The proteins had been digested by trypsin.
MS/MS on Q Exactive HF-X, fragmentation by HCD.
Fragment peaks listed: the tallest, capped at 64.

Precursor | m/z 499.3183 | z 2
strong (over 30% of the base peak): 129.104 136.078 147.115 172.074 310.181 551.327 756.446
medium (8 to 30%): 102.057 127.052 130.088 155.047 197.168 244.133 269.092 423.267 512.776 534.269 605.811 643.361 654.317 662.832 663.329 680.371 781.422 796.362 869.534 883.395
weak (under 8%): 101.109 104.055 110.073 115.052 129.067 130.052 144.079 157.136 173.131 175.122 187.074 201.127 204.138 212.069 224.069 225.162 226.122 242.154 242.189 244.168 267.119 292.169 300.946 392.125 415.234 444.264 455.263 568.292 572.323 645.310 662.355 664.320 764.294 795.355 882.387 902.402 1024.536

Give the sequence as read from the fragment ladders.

The precursor m/z of 499.3183 at charge 2+ translates to a neutral mass of 996.622 Da.

y series, C-terminal residue first, counted from water plus a proton (19.018):
y1 175.122: +156.104 = R
y ion 444.264: +269.142 = a gap, left open
y ion 572.323: +128.059 = Q
y ion 643.361: +71.038 = A
y ion 756.446: +113.085 = L/I
y ion 869.534: +113.088 = L/I
The last y ion falls 128.10 short of MH+, which corresponds to K

Putting the steps together: KLLAQ[269.142 Da]R. This is not a full sequence. Each L may be isoleucine.

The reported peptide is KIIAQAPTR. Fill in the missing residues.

269.142 = APT (calculated 269.138)
The peptide's calculated mass is 996.608 Da.

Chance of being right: 0.99
Ion assignments: [(756.446, "y7+"), (643.361, "y6+"), (869.534, "y8+"), (572.323, "y5+"), (175.122, "y1+"), (444.264, "y4+"), (242.189, "b2+"), (101.109, "a1+"), (225.162, "b2-NH3+")]